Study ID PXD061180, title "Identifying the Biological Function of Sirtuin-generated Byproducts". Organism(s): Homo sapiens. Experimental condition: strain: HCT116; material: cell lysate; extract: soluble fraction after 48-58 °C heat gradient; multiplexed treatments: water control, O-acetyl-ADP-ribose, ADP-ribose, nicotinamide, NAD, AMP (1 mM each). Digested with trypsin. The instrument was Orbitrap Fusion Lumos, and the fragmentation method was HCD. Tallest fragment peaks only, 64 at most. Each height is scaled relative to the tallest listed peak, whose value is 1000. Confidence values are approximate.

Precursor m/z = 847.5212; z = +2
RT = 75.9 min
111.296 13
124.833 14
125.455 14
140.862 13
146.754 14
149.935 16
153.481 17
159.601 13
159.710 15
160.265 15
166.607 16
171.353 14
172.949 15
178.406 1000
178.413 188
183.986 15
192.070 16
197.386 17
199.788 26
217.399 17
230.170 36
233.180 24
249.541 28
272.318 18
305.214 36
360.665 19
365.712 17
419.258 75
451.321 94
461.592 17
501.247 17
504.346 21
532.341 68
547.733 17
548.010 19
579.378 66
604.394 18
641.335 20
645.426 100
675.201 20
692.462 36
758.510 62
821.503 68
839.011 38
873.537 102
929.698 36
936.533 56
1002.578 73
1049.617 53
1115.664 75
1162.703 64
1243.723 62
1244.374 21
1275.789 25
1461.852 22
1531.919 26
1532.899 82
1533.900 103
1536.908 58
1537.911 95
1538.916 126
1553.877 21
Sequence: [TMTpro]-NLLLDELQK[TMTpro] - 99%
Modifications: a TMTpro tag on the N-terminus and a TMTpro tag on K9 | Formula: C64[13C]14H134N14[15N]4O22 | Monoisotopic mass: 1693.0271 Da | Share of listed intensity explained: 34% | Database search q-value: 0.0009 | Protein match: tRNA (cytosine(72)-C(5))-methyltransferase NSUN6 (NSUN6, Q8TEA1) | Organism: Homo sapiens | Neutral mass: 1693.028 Da
Peak assignments:
111.296 13 = ?
124.833 14 = ?
125.455 14 = ?
140.862 13 = ?
146.754 14 = ?
149.935 16 = ?
153.481 17 = ?
159.601 13 = ?
159.710 15 = ?
160.265 15 = ?
166.607 16 = ?
171.353 14 = ?
172.949 15 = ?
178.406 1000 = ?
178.413 188 = ?
183.986 15 = ?
192.070 16 = ?
197.386 17 = ?
199.788 26 = ?
217.399 17 = ?
230.170 36 = ?
233.180 24 = ?
249.541 28 = ?
272.318 18 = ?
305.214 36 = cleaved tag
360.665 19 = ?
365.712 17 = ?
419.258 75 = b1
451.321 94 = y1
461.592 17 = ?
501.247 17 = ?
504.346 21 = a2
532.341 68 = b2
547.733 17 = ?
548.010 19 = ?
579.378 66 = y2
604.394 18 = ?
641.335 20 = ?
645.426 100 = b3
675.201 20 = ?
692.462 36 = y3
758.510 62 = b4
821.503 68 = y4
839.011 38 = parent-NH3++
873.537 102 = b5
929.698 36 = ?
936.533 56 = y5
1002.578 73 = b6
1049.617 53 = y6
1115.664 75 = b7
1162.703 64 = y7
1243.723 62 = b8
1244.374 21 = ?
1275.789 25 = y8
1461.852 22 = ?
1531.919 26 = ?
1532.899 82 = ?
1533.900 103 = ?
1536.908 58 = ?
1537.911 95 = ?
1538.916 126 = ?
1553.877 21 = ?